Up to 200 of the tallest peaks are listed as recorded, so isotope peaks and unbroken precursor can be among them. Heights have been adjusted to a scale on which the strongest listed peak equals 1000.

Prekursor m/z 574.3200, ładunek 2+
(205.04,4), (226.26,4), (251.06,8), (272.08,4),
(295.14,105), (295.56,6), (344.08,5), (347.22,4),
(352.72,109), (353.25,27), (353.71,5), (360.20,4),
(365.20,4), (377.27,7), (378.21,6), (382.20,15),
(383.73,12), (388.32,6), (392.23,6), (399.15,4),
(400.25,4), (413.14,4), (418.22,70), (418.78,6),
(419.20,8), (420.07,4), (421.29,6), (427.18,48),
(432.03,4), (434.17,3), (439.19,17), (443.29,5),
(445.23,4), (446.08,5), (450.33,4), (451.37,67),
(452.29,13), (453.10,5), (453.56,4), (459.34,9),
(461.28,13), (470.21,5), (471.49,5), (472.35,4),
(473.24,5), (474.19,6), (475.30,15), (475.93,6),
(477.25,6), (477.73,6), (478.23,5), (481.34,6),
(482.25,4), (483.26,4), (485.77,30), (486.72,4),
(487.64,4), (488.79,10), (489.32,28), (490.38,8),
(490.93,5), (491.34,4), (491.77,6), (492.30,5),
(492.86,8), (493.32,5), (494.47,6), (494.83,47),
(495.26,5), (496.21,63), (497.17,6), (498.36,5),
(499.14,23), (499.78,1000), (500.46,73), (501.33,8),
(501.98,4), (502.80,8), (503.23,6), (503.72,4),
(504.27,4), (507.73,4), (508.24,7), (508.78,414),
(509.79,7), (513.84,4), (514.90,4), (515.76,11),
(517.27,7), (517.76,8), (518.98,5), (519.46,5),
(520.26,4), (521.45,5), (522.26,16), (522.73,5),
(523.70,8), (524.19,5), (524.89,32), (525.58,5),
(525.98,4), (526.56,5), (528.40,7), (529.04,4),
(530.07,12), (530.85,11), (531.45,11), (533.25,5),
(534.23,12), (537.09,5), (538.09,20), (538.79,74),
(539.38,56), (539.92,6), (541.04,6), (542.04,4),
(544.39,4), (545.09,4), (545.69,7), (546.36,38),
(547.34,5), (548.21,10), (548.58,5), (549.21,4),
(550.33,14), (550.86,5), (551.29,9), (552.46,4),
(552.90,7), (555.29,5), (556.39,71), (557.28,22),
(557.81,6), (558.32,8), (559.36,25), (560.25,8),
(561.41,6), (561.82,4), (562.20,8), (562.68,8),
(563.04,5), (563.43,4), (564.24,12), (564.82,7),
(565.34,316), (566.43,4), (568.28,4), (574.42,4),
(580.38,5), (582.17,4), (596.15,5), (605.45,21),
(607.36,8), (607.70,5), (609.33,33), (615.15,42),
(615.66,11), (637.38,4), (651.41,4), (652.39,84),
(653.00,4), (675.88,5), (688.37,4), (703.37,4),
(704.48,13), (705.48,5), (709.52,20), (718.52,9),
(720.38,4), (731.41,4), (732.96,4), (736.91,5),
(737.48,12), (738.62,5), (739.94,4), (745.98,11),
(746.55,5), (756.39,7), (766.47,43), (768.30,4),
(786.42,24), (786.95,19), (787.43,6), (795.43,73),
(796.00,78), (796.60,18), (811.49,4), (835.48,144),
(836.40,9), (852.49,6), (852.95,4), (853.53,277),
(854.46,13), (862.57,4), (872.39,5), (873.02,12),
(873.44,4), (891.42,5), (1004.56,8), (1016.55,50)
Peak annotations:
y2	295.14
y5	496.21
y6	609.33
b2	539.38
b3	652.39
b4	709.52
b5	766.47
b6	853.53
b7	1016.55
b6-H2O	835.48
p-H2O^2+	565.34
y5 M+1	497.17
b6-H2O M+1	836.40
b6 M+1	854.46
Match: (+304.21)-SFLGGSYL, probability 99%
Modifications: a TMTpro tag on the N-terminus; Monoisotopic mass: 1146.6246 Da; Bond coverage: 6 of 7; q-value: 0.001; From protein: Sugar ABC transporter, sugar-binding protein (KY5_1999c, A0A291Q6B2); Organism: Streptomyces formicae

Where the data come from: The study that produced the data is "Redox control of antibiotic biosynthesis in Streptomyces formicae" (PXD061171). The biological material was derived from Streptomyces formicae. The proteins had been digested by trypsin. Fragment spectra were generated by CID and measured on Orbitrap Eclipse. MS2 resolution: low (0.5 m/z tolerance).